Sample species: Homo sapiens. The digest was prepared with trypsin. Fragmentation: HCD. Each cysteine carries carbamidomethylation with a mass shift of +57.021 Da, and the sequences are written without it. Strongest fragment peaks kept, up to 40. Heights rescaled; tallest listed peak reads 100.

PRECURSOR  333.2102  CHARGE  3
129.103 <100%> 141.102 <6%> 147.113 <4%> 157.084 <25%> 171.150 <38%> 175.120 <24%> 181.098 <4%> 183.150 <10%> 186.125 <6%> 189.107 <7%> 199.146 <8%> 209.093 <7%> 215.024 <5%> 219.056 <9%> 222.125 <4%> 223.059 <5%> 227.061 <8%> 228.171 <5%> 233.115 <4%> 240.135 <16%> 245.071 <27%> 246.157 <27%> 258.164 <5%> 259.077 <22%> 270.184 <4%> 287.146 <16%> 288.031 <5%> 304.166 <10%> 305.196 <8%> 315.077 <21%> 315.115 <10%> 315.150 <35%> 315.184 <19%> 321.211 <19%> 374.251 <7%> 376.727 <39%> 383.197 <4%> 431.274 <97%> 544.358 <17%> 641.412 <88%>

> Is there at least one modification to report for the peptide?
No, nothing to report.

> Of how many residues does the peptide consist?
A total of 9 residues.

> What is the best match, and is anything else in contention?
VKEPIGKAR 0.99

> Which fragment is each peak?
y1 175.120
internal-GK 186.125
b2 228.171
y2 246.157
y6²⁺ 321.211
y3 374.251
y7-H2O²⁺ 376.727
y4 431.274
y5 544.358
y6 641.412

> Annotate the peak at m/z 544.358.
The peak at m/z 544.358 comes from y5, that is, the last 5 residues (IGKAR), charge 1+.

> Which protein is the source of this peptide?
Protein-arginine deiminase type-1 (PADI1, Q9ULC6), residues 59 to 67.